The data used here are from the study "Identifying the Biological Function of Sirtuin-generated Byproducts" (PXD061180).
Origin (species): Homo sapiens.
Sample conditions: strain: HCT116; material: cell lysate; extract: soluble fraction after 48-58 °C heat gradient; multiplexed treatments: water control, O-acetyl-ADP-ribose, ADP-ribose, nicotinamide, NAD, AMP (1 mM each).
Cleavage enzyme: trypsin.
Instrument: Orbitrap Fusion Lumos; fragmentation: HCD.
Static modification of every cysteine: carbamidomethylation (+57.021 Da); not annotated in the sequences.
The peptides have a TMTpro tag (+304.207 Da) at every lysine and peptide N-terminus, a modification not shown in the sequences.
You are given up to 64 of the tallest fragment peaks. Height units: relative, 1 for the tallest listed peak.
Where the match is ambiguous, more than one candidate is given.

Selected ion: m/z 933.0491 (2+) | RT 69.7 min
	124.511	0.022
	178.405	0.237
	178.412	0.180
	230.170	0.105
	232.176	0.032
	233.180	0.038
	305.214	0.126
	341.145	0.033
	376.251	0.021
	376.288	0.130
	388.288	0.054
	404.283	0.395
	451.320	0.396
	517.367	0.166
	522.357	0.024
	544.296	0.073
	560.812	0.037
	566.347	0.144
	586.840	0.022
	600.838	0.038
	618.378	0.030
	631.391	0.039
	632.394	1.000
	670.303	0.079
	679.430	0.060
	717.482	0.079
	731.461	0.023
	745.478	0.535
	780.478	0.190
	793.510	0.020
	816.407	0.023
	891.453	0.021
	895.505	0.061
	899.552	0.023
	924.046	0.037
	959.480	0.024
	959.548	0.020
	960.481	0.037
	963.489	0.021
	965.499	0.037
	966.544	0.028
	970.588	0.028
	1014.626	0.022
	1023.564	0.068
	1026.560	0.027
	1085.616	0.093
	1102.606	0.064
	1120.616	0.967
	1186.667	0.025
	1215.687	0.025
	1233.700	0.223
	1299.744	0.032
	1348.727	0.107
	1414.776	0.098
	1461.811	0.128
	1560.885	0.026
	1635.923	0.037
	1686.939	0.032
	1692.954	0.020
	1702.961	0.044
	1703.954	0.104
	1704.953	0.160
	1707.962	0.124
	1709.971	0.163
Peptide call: VIDIPGADTLDK
P(correct): 99%
Modifications: only the fixed ones
Formula: C71[13C]14H143N15[15N]4O26
Theoretical neutral mass: 1864.0803 Da
Error: +1.8 ppm
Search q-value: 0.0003
Ion assignments:
ion	m/z
y(1)+	451.320
y(2)+	566.347
y(3)+	679.430
y(4)+	780.478
y(5)+	895.505
y(6)+	966.544
y(7)+	1023.564
y(8)+	1120.616
y(8)++	560.812
y(9)+	1233.700
y(10)+	1348.727
y(11)+	1461.811
b(1)+	404.283
b(2)+	517.367
b(3)+	632.394
b(4)+	745.478
b(6)+	899.552
b(7)+	970.588
b(8)+	1085.616
b(9)+	1186.667
b(10)+	1299.744
b(11)+	1414.776
y(8)-H2O+	1102.606
y(9)-H2O+	1215.687
a(1)+	376.288
a(4)+	717.482
precursor-H2O++	924.046
int. PGAD	341.145
whole tag	305.214